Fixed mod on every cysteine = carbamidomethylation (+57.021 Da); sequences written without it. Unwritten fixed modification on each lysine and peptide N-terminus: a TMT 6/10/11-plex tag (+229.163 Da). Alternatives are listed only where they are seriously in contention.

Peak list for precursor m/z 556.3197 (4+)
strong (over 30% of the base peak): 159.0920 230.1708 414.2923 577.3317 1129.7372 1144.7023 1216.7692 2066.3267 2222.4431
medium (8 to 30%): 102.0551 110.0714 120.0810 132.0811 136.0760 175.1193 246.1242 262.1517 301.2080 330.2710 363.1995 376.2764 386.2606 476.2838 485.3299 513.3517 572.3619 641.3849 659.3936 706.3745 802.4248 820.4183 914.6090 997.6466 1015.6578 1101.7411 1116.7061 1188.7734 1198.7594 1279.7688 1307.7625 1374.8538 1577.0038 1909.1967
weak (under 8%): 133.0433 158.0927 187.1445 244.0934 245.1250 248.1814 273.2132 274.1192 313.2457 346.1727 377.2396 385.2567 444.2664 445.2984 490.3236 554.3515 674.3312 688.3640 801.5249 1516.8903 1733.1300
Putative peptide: AIASSLKSWNETLTSR
Confidence: very strong, 99%
Modified residues: only the fixed ones; Molecular formula: C92[13C]8H166N24[15N]2O30; Theoretical neutral mass: 2221.2472 Da; Error: +1.1 ppm; Explained intensity: 63%; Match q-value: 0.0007; Source protein: ATP synthase peripheral stalk subunit d, mitochondrial (ATP5PD, O75947); Residues: 26-41; Measured neutral mass: 2221.250 Da; Order not shown by the fragments: L6-K7
Explained peaks:
y1	175.1193
y2	262.1517
y3	363.1995
y4	476.2838
y5	577.3317
y6	706.3745
y7	820.4183
b1	301.2080
b2	414.2923
b3	485.3299
b4	572.3619
b5	659.3936
b7	1129.7372
b8	1216.7692
b10	1516.8903
y1-NH3	158.0927
y2-NH3	245.1250
y3-NH3	346.1727
y6-H2O	688.3640
b4-H2O	554.3515
b5-H2O	641.3849
b8-H2O	1198.7594
a1	273.2132
a7	1101.7411
a8	1188.7734
internal NE	244.0934
internal SW-CO	246.1242
internal SW	274.1192
internal KS	445.2984
E immonium	102.0551
W immonium	159.0920
cleaved tag	230.1708

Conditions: Material from Homo sapiens was analysed. Sample conditions: strain: iPSC line with NKX2-1 GFP and SFTPC tdTomato reporters; material: iPSC-derived alveolar epithelial type 2 cells; genotype: doxycycline-inducible KRAS G12D in AAVS1; extract: whole proteome; tmt mix: doxycycline vs vehicle. The enzyme used for digestion was trypsin. The peptides were measured on Q Exactive HF-X. Peaks come from MaxQuant's processed lists, in which most multiply charged fragments are given as 1+.